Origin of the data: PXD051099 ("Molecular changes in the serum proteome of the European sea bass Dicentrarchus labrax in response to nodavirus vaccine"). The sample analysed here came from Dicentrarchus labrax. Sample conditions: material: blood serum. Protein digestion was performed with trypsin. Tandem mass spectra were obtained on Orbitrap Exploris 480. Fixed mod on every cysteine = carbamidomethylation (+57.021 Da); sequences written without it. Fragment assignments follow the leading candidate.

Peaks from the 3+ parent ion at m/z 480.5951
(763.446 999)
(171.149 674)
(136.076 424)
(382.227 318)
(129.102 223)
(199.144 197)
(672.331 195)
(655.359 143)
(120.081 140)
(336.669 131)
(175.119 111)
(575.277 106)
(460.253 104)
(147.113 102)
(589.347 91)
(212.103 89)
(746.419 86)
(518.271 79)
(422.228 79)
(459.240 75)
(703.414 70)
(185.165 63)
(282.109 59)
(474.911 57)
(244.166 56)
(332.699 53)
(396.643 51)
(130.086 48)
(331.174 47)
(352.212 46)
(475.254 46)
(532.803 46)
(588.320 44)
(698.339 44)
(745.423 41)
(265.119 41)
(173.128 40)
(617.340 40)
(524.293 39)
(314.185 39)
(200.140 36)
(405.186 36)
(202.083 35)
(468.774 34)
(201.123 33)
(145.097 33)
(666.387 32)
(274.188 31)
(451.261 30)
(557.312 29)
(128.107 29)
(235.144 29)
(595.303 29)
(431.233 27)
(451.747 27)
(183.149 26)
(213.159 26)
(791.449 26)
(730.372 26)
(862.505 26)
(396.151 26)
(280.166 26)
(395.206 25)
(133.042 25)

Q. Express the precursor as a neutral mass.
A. 1438.763 Da; that is (m/z − 1.00728) times 3.

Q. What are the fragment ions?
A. 133.042 a1, 175.119 y1, 274.188 y2, 336.669 y6 2+, 459.240 b4, 460.253 y4, 575.277 y5, 655.359 b6, 672.331 y6

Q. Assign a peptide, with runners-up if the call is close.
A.
- CGKIPVIPN(+0.98)GEVR | 0.99